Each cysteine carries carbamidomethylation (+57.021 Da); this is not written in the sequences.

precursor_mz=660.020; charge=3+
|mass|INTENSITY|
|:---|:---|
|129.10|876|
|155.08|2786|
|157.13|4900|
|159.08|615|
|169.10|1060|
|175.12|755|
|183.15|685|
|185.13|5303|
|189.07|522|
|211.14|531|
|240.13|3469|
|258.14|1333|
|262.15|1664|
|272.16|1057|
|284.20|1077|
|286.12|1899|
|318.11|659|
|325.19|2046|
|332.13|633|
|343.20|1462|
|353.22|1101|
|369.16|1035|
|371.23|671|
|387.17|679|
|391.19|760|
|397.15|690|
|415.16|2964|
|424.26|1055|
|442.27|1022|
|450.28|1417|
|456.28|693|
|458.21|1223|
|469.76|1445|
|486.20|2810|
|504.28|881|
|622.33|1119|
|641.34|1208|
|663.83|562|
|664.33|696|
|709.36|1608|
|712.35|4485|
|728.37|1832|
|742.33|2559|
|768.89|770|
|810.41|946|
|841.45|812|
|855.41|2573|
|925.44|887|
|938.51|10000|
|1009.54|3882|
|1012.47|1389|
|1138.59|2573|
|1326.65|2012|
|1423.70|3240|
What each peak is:
PG internal 155.08
a2 157.13
SA internal 159.08
AP internal 169.10
y1 175.12
LP-CO internal 183.15
b2 185.13
GM internal 189.07
LP internal 211.14
VSA-H2O internal 240.13
VSA internal 258.14
y2 262.15
SAL internal 272.16
b3 284.20
PGM internal 286.12
GME internal 318.11
MEA internal 332.13
b4-H2O 353.22
b4 371.23
y3 391.19
PGME internal 415.16
b5-H2O 424.26
b5 442.27
y8 2+ 469.76
PGMEA internal 486.20
y4 504.28
y5 641.34
y12 2+ 663.83
y12 2+ isotope 664.33
y13 2+ 712.35
y6 728.37
y14 2+ 768.89
y7 841.45
y8 938.51
y9 1009.54
y10 1138.59
y12 1326.65
y13 1423.70
Candidate peptides: {"ALVSALPGMEAPLSHLESR": "confident, 99%"}
Mods: none
Theoretical neutral mass: 1977.0353 Da
Protein: Solute carrier family 52, riboflavin transporter, member 3 (SLC52A3, Q9NQ40)
Taxon: Homo sapiens
Residues the ladder does not order: A1-L2, G8-M9

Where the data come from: The biological material was derived from Homo sapiens. The digestion used trypsin. Which fragmentation method? HCD.